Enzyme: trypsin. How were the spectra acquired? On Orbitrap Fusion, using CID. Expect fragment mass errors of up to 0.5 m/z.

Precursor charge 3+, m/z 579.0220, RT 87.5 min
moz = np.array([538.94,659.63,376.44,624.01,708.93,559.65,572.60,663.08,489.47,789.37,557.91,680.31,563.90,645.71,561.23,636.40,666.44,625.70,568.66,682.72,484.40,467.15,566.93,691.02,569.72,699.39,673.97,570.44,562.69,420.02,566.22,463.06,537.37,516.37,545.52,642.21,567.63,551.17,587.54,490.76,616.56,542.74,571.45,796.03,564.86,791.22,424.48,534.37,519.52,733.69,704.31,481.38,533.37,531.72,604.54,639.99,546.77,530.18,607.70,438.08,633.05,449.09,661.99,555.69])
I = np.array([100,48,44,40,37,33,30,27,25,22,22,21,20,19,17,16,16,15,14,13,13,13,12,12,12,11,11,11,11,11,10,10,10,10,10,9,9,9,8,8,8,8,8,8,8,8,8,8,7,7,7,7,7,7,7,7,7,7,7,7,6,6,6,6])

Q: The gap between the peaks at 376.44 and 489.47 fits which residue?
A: Gap of 113.03 observed, consistent with residue mass 113.08 for leucine or isoleucine (L/I).

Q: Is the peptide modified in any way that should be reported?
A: Yes, it is modified: a TMT 6/10/11-plex tag on the N-terminus, acetylation on K8 and a TMT 6/10/11-plex tag on K10.

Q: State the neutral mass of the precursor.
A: With 1.00728 as the proton mass, (m/z − 1.00728) × 3 = 1734.044 Da.

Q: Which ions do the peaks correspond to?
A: 376.44 = y1, 489.47 = y2, 659.63 = y3, 481.38 = b6++, 538.94 = b7++, 624.01 = b8++, 484.40 = b2-NH3

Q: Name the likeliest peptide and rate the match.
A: (tmt)-RDILSFDK(ac)IK(tmt), probability 0.98